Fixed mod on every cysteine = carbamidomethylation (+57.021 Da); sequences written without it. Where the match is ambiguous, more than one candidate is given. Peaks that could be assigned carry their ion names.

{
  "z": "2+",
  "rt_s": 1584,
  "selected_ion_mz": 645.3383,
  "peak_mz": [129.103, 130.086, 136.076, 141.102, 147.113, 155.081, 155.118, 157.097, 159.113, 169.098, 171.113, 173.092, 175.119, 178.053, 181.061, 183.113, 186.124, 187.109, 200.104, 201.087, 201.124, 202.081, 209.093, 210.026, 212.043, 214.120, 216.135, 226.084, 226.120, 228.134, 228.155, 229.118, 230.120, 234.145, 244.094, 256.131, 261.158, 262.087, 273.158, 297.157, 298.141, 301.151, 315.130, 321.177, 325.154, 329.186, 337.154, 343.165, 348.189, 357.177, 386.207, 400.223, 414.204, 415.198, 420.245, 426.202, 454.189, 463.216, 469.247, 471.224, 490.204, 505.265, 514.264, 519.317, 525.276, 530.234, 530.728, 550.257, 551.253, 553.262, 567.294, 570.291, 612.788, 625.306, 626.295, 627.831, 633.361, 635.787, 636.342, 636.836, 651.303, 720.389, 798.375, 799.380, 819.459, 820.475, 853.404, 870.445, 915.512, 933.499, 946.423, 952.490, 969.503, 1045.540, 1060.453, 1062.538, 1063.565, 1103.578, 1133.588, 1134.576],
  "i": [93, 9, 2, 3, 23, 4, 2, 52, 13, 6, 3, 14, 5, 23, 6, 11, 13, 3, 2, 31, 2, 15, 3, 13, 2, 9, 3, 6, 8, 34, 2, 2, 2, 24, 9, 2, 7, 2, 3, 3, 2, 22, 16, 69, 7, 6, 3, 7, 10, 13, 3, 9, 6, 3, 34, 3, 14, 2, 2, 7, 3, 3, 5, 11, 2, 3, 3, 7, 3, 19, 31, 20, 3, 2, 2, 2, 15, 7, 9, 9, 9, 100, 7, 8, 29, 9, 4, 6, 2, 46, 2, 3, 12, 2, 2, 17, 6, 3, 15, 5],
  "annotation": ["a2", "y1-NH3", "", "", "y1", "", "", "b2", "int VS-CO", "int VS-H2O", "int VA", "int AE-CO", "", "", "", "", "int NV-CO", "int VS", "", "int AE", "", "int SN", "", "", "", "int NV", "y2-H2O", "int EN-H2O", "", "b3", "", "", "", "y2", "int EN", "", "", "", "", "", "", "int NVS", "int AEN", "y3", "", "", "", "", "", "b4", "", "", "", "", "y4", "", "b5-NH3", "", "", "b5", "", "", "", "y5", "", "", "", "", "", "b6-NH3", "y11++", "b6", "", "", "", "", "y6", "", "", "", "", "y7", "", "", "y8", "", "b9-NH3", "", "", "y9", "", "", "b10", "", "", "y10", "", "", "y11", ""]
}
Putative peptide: GVAENVSNVVSSK, 0.99
Mods: none
Elemental formula: C53H92N16O21
Calculated monoisotopic mass: 1288.6623 Da
Matched intensity: 74%
Bonds covered: 11 of 12
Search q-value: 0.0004
Protein: Reticulon-like protein (rtnlc, Q54CA6)
Residues: 50-62
Species: Dictyostelium discoideum
Measured neutral mass: 1288.662 Da

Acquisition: The sample comes from Dictyostelium discoideum. Experimental condition: strain: AX3; genotype: wild type; treatment: immunoprecipitation with anti-O-Ser-fucose antibody; extract: anti-FOS immunoprecipitate. The proteins had been digested by trypsin. These are HCD spectra acquired on Q Exactive Plus.